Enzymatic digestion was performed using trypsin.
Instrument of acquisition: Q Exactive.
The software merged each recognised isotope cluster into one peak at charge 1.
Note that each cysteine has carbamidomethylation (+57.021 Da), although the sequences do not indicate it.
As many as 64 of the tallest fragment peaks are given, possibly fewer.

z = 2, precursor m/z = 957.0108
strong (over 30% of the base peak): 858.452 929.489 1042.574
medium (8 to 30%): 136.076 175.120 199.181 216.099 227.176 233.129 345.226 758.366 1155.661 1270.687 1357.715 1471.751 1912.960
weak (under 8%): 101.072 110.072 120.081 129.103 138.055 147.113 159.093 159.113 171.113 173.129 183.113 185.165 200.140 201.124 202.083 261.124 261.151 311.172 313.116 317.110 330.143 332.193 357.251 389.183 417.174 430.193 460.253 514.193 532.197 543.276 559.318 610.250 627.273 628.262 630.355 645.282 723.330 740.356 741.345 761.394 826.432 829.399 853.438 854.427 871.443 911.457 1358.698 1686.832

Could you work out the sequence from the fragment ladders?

Precursor neutral mass is 1912.007 Da (m/z 957.0108, charge state 2+).

y series, reading in from the C-terminus, initial value water plus a proton (19.018):
y1 175.120: +156.102 = R
y3 345.226: +170.106 = a mass that would fit A + V, or G + L/I
y4 460.253: +115.027 = D
y5 559.318: +99.065 = V
y6 630.355: +71.037 = A
y7 761.394: +131.039 = M
y8 858.452: +97.058 = P
y9 929.489: +71.037 = A
y10 1042.574: +113.085 = L/I
y11 1155.661: +113.087 = L/I
y12 1270.687: +115.026 = D
y13 1357.715: +87.028 = S
y14 1471.751: +114.036 = N
y16 1686.832: +215.081 = a mass that would fit N + T, or Q + S
The whole peptide (MH+) lies 226.18 above the last y ion, matching perhaps L/I + L/I

b series from the N-terminal end, starting value H+ (1.007):
b2 227.176: +226.169 = perhaps L/I + L/I
b ion 758.366: +531.190 = a gap, left open
b ion 871.443: +113.077 = L/I

Putting the steps together: [gap 226.169][gap 215.081]NSDLLAPMAVD[gap 170.106]R. This is not a full sequence. Each L may be isoleucine.

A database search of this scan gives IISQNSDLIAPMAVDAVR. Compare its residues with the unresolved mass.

II weighs 226.168, for the gap of 226.169.
SQ weighs 215.091, for the gap of 215.081.
AV weighs 170.106, for the gap of 170.106.
The whole peptide comes to 1912.009 Da, against 1912.007 measured.

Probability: 99%
Explained peaks: 101.072 -> immonium Q, 171.113 -> internal AV, 173.129 -> internal IS-28, 175.120 -> y1, 183.113 -> internal IS-18, 199.181 -> a2, 201.124 -> internal IS, 202.083 -> internal NS, 216.099 -> internal SQ, 227.176 -> b2, 317.110 -> internal NSD, 330.143 -> internal SQN, 345.226 -> y3, 417.174 -> internal SQNS, 430.193 -> internal NSDL, 460.253 -> y4, 559.318 -> y5, 630.355 -> y6, 740.356 -> b7-18, 741.345 -> b7-17, 758.366 -> b7, 761.394 -> y7, 853.438 -> b8-18, 854.427 -> b8-17, 858.452 -> y8, 871.443 -> b8, 929.489 -> y9, 1042.574 -> y10, 1155.661 -> y11, 1270.687 -> y12, 1357.715 -> y13, 1471.751 -> y14, 1686.832 -> y16